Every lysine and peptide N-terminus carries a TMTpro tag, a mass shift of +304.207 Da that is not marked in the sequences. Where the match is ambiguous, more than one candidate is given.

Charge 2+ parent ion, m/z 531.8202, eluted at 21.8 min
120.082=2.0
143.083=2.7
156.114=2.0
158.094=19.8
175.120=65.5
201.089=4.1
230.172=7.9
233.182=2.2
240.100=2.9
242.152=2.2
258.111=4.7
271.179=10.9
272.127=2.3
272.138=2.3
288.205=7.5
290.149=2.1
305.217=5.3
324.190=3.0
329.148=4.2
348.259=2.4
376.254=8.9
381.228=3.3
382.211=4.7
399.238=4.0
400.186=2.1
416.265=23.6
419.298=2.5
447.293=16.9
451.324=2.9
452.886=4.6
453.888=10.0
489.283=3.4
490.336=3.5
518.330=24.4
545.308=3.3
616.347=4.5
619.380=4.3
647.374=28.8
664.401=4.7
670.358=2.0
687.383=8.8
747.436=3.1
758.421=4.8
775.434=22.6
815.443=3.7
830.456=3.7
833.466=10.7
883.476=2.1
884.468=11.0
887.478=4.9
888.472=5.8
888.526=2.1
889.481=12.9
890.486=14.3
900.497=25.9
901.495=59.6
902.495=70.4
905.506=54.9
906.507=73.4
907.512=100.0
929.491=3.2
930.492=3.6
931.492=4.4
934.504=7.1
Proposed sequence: AAAEQLR 0.99
Modifications: only the fixed ones
Precursor error: +9.8 ppm
Intensity explained: 34%
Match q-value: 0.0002
From protein: Galactosylgalactosylxylosylprotein 3-beta-glucuronosyltransferase 3 (B3gat3, P58158)
Position in protein: 39-45
Taxon: Mus musculus
Neutral mass: 1061.626 Da
Order taken from the database: none
Annotated peaks: 158.094 (y1-NH3), 175.120 (y1), 271.179 (y2-NH3), 272.127 (int(AAE)), 288.205 (y2), 305.217 (whole tag), 329.148 (int(AEQ)), 348.259 (a1), 376.254 (b1), 399.238 (y3-NH3), 400.186 (int(AAEQ)), 416.265 (y3), 419.298 (a2), 447.293 (b2), 490.336 (a3), 518.330 (b3), 545.308 (y4), 616.347 (y5), 619.380 (a4), 647.374 (b4), 670.358 (y6-NH3), 687.383 (y6), 747.436 (a5), 775.434 (b5), 888.526 (b6)

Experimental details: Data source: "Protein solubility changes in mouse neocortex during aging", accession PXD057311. Biological source: Mus musculus. The study examines how protein solubility changes in mouse neocortex during aging, profiling the insoluble proteome (insolubilome) as a readout of proteostasis. Neocortex tissue fractions from mice of different ages were labelled with 18-plex TMT, pooled and fractionated, so every run contains all conditions. Conditions of this sample: run type: fraction series; material: neocortex; fraction: basic pH fraction 42. Digestion was done with trypsin. MS2 spectra: HCD, acquired on Orbitrap Exploris 480.